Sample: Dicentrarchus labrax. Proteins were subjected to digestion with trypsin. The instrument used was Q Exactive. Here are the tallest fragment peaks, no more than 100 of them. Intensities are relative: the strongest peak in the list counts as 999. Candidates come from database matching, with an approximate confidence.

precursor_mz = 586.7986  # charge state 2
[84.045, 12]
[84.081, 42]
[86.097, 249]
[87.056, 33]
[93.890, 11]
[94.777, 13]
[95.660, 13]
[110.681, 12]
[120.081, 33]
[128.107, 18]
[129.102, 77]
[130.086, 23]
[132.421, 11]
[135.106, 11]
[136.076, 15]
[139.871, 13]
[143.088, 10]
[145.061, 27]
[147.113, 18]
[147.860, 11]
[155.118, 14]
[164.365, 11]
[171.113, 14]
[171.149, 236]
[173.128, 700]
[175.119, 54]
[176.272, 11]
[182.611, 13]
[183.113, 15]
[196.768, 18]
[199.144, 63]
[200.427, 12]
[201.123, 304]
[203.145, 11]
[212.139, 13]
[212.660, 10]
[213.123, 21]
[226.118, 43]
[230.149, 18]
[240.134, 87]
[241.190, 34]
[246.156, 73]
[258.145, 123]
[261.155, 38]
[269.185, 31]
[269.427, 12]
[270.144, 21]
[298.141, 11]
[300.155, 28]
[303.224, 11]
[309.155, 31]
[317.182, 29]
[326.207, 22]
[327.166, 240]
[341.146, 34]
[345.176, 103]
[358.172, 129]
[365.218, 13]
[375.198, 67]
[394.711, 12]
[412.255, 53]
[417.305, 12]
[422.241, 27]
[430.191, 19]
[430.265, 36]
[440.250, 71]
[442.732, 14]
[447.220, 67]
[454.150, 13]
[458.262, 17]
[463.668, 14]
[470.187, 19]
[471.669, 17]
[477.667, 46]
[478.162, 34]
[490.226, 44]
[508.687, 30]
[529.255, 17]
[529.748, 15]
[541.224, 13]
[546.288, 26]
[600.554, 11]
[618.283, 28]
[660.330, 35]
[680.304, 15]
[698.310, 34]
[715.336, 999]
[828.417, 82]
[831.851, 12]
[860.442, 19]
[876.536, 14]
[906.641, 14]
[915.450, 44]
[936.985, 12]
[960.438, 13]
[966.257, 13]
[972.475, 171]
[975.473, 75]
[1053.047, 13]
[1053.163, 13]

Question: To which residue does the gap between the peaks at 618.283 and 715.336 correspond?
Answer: Subtraction gives 97.053, which matches the residue mass of proline (P) (97.053).

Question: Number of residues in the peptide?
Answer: 11 amino acid residues.

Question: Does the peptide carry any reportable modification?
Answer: No, there is none to report.

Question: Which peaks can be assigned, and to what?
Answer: 175.119 y(1), 246.156 y(2), 375.198 y(3), 490.226 y(4), 618.283 y(5), 715.336 y(6), 358.172 y(6)(2+), 828.417 y(7), 915.450 y(8), 972.475 y(9), 201.123 b(2), 258.145 b(3), 345.176 b(4), 458.262 b(5), 698.310 y(6)-17, 183.113 b(2)-18, 240.134 b(3)-18, 327.166 b(4)-18, 440.250 b(5)-18, 173.128 a(2), 230.149 a(3), 317.182 a(4), 430.265 a(5), 145.061 int(GS), 171.113 int(LG), 226.118 int(PQ), 341.146 int(PQD), 470.187 int(PQDE), 541.224 int(PQDEA), 84.045 imm E-18, 86.097 imm L/I

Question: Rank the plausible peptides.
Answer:
1. SLGSIPQDEAR [0.99]